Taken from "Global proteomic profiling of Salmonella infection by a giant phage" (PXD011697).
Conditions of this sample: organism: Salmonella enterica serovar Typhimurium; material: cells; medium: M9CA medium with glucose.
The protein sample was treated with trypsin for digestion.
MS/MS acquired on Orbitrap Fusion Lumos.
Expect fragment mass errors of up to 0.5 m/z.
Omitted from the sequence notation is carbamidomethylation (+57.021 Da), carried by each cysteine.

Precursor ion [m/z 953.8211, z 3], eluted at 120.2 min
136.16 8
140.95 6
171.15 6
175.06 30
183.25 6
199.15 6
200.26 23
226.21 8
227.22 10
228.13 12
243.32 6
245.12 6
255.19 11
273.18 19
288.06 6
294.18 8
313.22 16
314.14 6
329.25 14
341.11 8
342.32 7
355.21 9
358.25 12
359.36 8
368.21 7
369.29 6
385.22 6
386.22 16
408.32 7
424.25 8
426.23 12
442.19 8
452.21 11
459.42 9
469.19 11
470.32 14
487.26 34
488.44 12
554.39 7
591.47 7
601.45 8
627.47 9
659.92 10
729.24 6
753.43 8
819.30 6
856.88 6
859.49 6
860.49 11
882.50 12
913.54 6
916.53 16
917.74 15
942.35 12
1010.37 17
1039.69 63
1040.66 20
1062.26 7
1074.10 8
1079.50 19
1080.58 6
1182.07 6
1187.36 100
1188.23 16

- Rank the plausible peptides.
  {"GTNLTPEQALDRLEELYEQSVNALR": 0.99}

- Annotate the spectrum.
  136.16 Imm-Y
175.06 y1
245.12 a3
255.19 b3-H2O
273.18 b3
358.25 a4
368.21 b4-H2O
386.22 b4
469.19 b5-H2O
470.32 b5-NH3
487.26 b5
488.44 b5 13C
554.39 y5-H2O
860.49 y14(2+)
916.53 y8
1010.37 y17(2+)
1074.10 y18(2+)
1079.50 y9
1080.58 y9 13C
1187.36 y20(2+)

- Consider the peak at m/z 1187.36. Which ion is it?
  The ion y20(2+) accounts for m/z 1187.36: the last 20 residues (PEQALDRLEELYEQSVNALR), charge 2+.